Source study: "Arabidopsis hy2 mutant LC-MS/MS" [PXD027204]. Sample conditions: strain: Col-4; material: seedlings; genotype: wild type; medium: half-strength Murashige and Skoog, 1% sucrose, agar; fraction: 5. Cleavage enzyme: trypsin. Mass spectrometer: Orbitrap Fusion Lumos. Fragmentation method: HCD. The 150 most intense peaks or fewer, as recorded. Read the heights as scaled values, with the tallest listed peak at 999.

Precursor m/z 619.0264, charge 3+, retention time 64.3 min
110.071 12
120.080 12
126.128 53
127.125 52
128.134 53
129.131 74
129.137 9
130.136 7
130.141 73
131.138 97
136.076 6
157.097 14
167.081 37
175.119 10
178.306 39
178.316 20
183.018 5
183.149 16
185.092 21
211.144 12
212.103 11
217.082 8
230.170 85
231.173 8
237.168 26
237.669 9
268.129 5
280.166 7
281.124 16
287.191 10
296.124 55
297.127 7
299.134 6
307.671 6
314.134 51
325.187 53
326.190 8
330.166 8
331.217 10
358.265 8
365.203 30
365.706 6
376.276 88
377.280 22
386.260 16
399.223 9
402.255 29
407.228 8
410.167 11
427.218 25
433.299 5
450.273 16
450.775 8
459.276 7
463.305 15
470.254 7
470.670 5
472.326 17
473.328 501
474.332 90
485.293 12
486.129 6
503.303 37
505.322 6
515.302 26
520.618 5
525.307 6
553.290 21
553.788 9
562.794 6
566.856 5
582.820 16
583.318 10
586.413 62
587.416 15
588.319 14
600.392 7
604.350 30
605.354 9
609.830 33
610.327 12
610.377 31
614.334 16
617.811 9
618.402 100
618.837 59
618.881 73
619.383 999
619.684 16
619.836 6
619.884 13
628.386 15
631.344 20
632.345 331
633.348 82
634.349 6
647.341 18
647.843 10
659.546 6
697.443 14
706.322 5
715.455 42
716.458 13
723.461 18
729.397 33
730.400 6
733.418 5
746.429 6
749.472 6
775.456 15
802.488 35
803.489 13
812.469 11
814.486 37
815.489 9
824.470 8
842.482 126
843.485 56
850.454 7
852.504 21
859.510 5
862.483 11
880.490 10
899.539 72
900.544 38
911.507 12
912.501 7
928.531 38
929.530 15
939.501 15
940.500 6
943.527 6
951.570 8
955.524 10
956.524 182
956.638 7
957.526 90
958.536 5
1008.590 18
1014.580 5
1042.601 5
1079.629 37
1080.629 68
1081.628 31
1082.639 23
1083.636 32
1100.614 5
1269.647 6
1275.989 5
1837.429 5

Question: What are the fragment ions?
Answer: 376.276 is y(1) | 473.328 is y(2) | 237.168 is y(2)²⁺ | 586.413 is y(3) | 715.455 is y(4) | 802.488 is y(5) | 899.539 is y(6) | 450.273 is y(6)²⁺ | 331.217 is b(1) | 402.255 is b(2) | 503.303 is b(3) | 632.345 is b(4) | 729.397 is b(5) | 842.482 is b(6) | 956.524 is b(7) | 1269.647 is b(10) | 358.265 is y(1)-H2O | 697.443 is y(4)-H2O | 485.293 is b(3)-H2O | 614.334 is b(4)-H2O | 824.470 is b(6)-H2O | 939.501 is b(7)-NH3 | 604.350 is a(4) | 814.486 is a(6) | 928.531 is a(7) | 157.097 is int. PS-CO | 167.081 is int. PS-H2O | 183.149 is int. PL-CO | 185.092 is int. PS | 211.144 is int. PL | 212.103 is int. NP | 217.082 is int. SE | 281.124 is int. NPS-H2O | 296.124 is int. PSE-H2O | 299.134 is int. NPS | 314.134 is int. PSE | 325.187 is int. PLN | 330.166 is int. SEL | 427.218 is int. PSEL | 230.170 is intact tag | 126.128 is reporter | 127.125 is reporter | 128.134 is reporter | 129.131 is reporter | 129.137 is reporter | 130.136 is reporter | 130.141 is reporter | 131.138 is reporter | 231.173 is intact tag M+1 | 237.669 is y(2)²⁺ M+1 | 297.127 is int. PSE-H2O M+1 | 326.190 is int. PLN M+1 | 377.280 is y(1) M+1 | 450.775 is y(6)²⁺ M+1 | 474.332 is y(2) M+1 | 587.416 is y(3) M+1 | 605.354 is a(4) M+1 | 633.348 is b(4) M+1 | 634.349 is b(4) M+2 | 716.458 is y(4) M+1 | 730.400 is b(5) M+1 | 803.489 is y(5) M+1 | 815.489 is a(6) M+1 | 843.485 is b(6) M+1 | 900.544 is y(6) M+1 | 929.530 is a(7) M+1 | 940.500 is b(7)-NH3 M+1 | 957.526 is b(7) M+1 | 958.536 is b(7) M+2

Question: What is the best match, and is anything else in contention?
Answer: [TMT6plex]-TATEPLNPSELPK[TMT6plex]
Posterior probability: 0.99